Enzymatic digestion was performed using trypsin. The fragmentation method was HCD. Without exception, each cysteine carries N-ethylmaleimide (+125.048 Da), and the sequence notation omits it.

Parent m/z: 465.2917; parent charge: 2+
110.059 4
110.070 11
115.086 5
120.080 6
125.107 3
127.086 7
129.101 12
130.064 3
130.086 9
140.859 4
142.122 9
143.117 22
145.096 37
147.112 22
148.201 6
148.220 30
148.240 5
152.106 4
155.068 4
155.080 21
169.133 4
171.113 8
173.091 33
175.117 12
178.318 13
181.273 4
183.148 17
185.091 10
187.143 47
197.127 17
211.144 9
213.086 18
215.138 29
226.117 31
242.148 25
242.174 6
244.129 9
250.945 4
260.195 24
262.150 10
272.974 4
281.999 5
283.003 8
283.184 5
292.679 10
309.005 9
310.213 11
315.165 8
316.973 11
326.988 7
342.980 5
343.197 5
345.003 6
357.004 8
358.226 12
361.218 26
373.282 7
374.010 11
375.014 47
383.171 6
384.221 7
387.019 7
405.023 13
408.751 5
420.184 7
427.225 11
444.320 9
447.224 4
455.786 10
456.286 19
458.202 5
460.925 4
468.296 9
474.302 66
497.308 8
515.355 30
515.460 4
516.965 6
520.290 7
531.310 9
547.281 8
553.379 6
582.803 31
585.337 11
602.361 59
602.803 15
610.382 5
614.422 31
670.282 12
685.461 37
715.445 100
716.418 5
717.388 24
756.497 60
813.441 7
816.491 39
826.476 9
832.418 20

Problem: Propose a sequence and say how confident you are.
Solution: LTLQIVSR
Match probability: 99%
Runners-up: none in contention

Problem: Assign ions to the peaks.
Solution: 175.12 (y1), 262.15 (y2), 361.22 (y3), 474.30 (y4), 602.36 (y5), 715.45 (y6), 358.23 (y6++), 816.49 (y7), 408.75 (y7++), 215.14 (b2), 456.29 (b4), 585.34 (y5-NH3), 292.68 (y5-H2O++), 197.13 (b2-H2O), 310.21 (b3-H2O), 187.14 (a2), 343.20 (int. TLQ)
Apparently also in the isolation window: ATAAVAALLK/2 at m/z 464.79, with 147.11 (y1), 173.09 (b2), 244.13 (b3), 260.20 (y2), 315.17 (b4), 373.28 (y3), 444.32 (y4), 515.36 (y5), 614.42 (y6), 685.46 (y7), 756.50 (y8)